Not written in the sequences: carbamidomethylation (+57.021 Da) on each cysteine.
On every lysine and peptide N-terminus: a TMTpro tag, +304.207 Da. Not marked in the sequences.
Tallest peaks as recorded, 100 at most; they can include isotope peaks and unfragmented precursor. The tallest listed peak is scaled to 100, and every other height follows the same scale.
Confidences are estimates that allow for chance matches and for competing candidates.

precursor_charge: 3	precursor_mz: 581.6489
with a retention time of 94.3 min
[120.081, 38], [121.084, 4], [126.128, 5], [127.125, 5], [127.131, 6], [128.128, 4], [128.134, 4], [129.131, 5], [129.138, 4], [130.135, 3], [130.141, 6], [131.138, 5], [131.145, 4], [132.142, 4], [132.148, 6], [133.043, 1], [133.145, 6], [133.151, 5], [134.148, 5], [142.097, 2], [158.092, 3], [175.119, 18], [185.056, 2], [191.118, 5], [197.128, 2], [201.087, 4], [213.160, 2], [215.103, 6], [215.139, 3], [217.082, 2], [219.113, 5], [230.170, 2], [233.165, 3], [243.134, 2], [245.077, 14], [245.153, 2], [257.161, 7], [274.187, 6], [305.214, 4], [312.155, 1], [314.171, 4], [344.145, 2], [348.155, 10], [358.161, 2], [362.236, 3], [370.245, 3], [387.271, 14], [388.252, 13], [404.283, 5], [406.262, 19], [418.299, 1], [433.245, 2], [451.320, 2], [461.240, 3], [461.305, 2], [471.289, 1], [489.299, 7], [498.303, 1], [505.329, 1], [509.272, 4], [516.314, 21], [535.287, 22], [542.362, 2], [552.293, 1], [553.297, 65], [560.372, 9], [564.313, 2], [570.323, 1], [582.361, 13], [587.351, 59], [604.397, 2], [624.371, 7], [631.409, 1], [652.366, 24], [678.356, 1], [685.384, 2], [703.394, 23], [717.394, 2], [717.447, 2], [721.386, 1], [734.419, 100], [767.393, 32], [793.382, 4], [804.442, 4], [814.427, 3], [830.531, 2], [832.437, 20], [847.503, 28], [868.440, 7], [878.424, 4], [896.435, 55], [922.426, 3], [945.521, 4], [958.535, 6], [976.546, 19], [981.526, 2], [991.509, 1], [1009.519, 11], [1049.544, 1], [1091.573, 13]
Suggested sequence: TM(+15.99)VDELFAEIVR - 99%
PTMs: oxidation on M2; Elemental formula: C71[13C]7H128N16[15N]2O24S; Precursor mass error: +0.2 ppm; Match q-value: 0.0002; Protein: Ras-related protein Rap-2 (Rap2a, A0ABK0M907)
Annotation:
175.119,y1
274.187,y2
387.271,y3
516.314,y4
587.351,y5
734.419,y6
847.503,y7
976.546,y8
1091.573,y9
406.262,b1
553.297,b2
652.366,b3
767.393,b4
896.435,b5
1009.519,b6
158.092,y1-17
257.161,y2-17
370.245,y3-17
498.303,y4-18
570.323,y5-17
717.394,y6-17
958.535,y8-18
489.299,b2-64
535.287,b2-18
703.394,b4-64
832.437,b5-64
878.424,b5-18
945.521,b6-64
991.509,b6-18
624.371,a3
868.440,a5
981.526,a6
191.118,internal-FA-28
201.087,internal-AE
213.160,internal-IV
215.103,internal-VD
215.139,internal-EL-28
217.082,internal-DE-28
219.113,internal-FA
243.134,internal-EL
245.077,internal-DE
314.171,internal-AEI
344.145,internal-VDE
348.155,internal-FAE
358.161,internal-DEL
461.240,internal-ELFA
120.081,imm. F
305.214,cleaved tag
126.128,tag reporter
127.125,tag reporter
127.131,tag reporter
128.128,tag reporter
128.134,tag reporter
129.131,tag reporter
129.138,tag reporter
130.135,tag reporter
130.141,tag reporter
131.138,tag reporter
131.145,tag reporter
132.142,tag reporter
132.148,tag reporter
133.145,tag reporter
133.151,tag reporter
134.148,tag reporter
121.084,imm. F isotope

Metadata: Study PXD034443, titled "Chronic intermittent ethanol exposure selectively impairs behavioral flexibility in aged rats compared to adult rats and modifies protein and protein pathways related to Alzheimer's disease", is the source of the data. The sample is from Rattus norvegicus. Sample details: material: hippocampus; time: young adult (8 weeks old at start); tmt mix: ethanol gavage and water gavage rats; fraction: 24. enzyme=trypsin. The data come from Q Exactive HF.